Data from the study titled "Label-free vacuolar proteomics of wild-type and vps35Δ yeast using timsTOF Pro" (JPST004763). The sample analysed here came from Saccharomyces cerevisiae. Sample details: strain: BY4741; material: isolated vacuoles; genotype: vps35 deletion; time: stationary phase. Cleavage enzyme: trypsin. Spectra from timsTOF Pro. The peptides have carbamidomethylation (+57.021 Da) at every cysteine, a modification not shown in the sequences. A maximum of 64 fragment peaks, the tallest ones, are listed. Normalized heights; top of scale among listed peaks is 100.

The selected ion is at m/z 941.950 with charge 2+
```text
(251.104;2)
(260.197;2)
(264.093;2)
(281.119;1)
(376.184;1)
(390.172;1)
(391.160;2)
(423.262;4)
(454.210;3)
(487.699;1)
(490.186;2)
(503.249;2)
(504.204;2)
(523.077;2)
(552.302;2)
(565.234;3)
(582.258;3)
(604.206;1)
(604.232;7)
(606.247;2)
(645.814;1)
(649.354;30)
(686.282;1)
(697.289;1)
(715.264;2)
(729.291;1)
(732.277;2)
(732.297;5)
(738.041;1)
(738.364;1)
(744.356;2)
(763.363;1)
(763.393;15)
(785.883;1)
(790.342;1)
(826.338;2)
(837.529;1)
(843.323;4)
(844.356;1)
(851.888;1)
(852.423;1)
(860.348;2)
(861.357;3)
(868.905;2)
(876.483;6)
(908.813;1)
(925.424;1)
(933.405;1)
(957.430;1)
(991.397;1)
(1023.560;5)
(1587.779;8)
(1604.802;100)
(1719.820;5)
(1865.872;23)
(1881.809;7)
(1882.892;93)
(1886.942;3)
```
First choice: YDPNNQQFLNPEYIK
How sure: 99%
Calculated mass: 1881.8897 Da
Explained intensity: 78%
Bonds covered: 12 of 14
Protein: Protein transport protein TIP20 (TIP20, P33891)
Protein's organism: Saccharomyces cerevisiae
Measured neutral mass: 1881.885 Da
Order not shown by the fragments: P3-N4, I14-K15
Peak assignments: a2 (251.10), y2 (260.20), y3 (423.26), b4 (490.19), int(PEYI) (503.25), int(NPEY) (504.20), y4 (552.30), int(PNNQQ) (582.26), b5 (604.23), y5 (649.35), b6-NH3 (715.26), b6 (732.30), y6 (763.39), b7-NH3 (843.32), b7 (860.35), y7 (876.48), y8 (1023.56), y13-NH3 (1587.78), y13 (1604.80), y14 (1719.82), prec (1882.89)